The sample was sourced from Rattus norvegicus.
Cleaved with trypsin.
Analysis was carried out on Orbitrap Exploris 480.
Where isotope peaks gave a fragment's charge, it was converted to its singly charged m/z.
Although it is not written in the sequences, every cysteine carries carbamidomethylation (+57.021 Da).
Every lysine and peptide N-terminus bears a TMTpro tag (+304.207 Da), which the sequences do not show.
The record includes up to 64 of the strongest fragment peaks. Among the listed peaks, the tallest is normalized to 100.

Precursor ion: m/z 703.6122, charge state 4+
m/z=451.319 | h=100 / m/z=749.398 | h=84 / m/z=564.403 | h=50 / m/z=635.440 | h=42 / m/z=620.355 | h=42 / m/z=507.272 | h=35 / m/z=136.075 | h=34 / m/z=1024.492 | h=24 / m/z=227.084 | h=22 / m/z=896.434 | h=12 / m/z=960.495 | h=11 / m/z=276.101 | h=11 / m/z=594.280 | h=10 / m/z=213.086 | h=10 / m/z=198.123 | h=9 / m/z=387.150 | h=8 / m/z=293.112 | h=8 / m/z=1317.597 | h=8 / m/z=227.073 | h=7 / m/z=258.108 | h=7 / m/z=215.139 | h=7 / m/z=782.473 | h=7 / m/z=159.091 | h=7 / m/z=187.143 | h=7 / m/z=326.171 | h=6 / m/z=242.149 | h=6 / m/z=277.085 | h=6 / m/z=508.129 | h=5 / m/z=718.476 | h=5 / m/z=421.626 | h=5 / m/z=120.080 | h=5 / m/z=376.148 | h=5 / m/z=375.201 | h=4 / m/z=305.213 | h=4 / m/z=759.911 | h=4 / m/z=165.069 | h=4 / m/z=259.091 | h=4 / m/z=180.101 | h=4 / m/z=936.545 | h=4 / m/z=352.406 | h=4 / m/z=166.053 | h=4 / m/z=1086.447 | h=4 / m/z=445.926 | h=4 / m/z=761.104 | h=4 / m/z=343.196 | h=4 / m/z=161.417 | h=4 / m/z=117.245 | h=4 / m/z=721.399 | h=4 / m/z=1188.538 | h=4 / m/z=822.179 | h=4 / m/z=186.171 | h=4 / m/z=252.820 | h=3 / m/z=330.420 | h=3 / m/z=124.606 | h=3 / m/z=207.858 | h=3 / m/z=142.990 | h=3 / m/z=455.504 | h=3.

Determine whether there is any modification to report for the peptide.
Yes. The peptide carries the following: oxidation on M5 and oxidation on M15.

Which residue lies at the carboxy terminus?
K, that is, lysine.

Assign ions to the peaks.
immonium Y (136.075); int TL-CO (187.143); int TL (215.139); int LQ (242.149); int QE (258.108); int EE (259.091); int M[Oxidation]Q (276.101); int EM[Oxidation] (277.085); int YE (293.112); whole tag (305.213); int TLQ (343.196); int QEE (387.150); y1 (451.319); b2 (507.272); y2 (564.403); b3 (620.355); y3 (635.440); y4-CH4SO (718.476); a4 (721.399); b4 (749.398); y4 (782.473); b5 (896.434); b6-CH4SO (960.495); b6 (1024.492)

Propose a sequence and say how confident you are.
1. SDLEM[Oxidation]QYETLQEELM[Oxidation]ALK (very strong)

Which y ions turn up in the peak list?
y1, y2, y3 and y4.

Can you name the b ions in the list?
b2, b3, b4, b5 and b6.

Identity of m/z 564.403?
m/z 564.403 = y2; the last 2 residues (LK), charge 1+.